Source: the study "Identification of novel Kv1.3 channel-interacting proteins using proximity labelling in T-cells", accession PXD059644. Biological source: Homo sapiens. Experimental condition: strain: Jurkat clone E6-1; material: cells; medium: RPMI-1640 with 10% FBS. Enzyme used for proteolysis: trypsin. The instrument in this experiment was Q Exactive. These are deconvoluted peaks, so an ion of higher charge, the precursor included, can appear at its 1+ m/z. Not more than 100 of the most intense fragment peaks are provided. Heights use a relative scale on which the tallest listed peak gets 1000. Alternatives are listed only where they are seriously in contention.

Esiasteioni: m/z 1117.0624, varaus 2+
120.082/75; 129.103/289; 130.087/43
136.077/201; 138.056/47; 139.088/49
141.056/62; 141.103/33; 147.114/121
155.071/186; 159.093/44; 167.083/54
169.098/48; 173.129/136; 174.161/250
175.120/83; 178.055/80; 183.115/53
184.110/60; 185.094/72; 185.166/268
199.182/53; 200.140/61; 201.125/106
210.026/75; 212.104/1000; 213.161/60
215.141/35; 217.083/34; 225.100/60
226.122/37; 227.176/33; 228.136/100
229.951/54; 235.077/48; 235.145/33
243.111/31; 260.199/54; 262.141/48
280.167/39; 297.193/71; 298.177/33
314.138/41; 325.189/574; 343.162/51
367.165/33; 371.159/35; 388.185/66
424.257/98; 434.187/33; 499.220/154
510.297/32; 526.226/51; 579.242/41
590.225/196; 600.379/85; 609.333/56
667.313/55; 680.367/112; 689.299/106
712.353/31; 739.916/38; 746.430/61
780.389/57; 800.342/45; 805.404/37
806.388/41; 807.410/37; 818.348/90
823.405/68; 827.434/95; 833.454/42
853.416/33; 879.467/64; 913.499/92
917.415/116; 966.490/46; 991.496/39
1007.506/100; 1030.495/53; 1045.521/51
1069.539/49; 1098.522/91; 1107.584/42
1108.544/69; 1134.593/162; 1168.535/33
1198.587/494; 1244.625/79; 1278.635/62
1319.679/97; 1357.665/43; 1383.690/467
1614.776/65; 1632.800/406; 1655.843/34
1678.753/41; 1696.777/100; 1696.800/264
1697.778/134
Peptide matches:
1. VIPNLPSEGQPALVEVHSM[Oxidation]EA, 90%
Formula: C97H157N25O33S
Calculated monoisotopic mass: 2232.1096 Da
Cleavages seen: 10 of 20
Taxon: Homo sapiens
Measured neutral mass: 2232.110 Da
Termini: one end was not made by the enzyme
Stretches of unproven order: V1-I2, P3-N4, P6-E8, G9-Q10, P11-A12, H17-A21
Peak labels: 590.23 -> y(5) | 689.30 -> y(6) +V | 818.35 -> y(7) +E | 917.42 -> y(8) +V | 1030.50 -> y(9) +L | 1198.59 -> y(11) +PA | 1383.69 -> y(13) +GQ | 1696.78 -> y(16) +PSE | 213.16 -> b(2) +VI | 424.26 -> b(4) +PN | 526.23 -> y(5)-CH4SO | 800.34 -> y(7)-H2O | 853.42 -> y(8)-CH4SO | 966.49 -> y(9)-CH4SO | 1134.59 -> y(11)-CH4SO | 1632.80 -> y(16)-CH4SO | 1678.75 -> y(16)-H2O | 833.45 -> b(8)-NH3 | 185.17 -> a(2) | 1108.54 -> p-NH3^2 | 1697.78 -> y(16) iso1